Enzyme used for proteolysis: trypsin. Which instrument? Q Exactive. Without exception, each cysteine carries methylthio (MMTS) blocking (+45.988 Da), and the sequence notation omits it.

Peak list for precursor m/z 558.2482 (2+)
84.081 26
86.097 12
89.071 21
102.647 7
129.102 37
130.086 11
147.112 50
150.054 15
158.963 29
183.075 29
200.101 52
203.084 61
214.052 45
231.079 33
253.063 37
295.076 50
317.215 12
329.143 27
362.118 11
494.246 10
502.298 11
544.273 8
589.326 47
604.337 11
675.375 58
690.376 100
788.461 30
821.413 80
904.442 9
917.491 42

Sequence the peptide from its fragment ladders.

The precursor m/z of 558.2482 at charge 2+ translates to a neutral mass of 1114.482 Da.

With water plus a proton (19.018) as the starting point, the y ladder from the C-terminus reads:
y1 147.112: +128.094 = K
y3 317.215: +170.103 = possibly A + V, or G + L/I
y5 502.298: +185.083 = possibly A + N, or G + Q
y6 589.326: +87.028 = S
y7 690.376: +101.050 = T
y8 821.413: +131.037 = M
Interval from the last y ion to the full peptide (MH+): 294.08 = tentatively M(+15.99) + M(+15.99)

From these steps alone: {294.08}MTS{185.083}{170.103}K.

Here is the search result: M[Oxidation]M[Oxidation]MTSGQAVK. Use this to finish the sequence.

Gap 294.08 -> M[Oxidation]M[Oxidation] (294.071)
Gap 185.083 -> GQ (185.080)
Gap 170.103 -> AV (170.106)
Total: 1114.482 Da calculated, 1114.482 Da from the precursor.

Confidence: confident, 99%
Fragment ions: 84.081 is immonium K-NH3; 129.102 is y1-H2O; 130.086 is y1-NH3; 147.112 is y1; 231.079 is b2-CH4SO; 295.076 is b2; 317.215 is y3; 362.118 is b3-CH4SO; 502.298 is y5; 589.326 is y6; 690.376 is y7; 821.413 is y8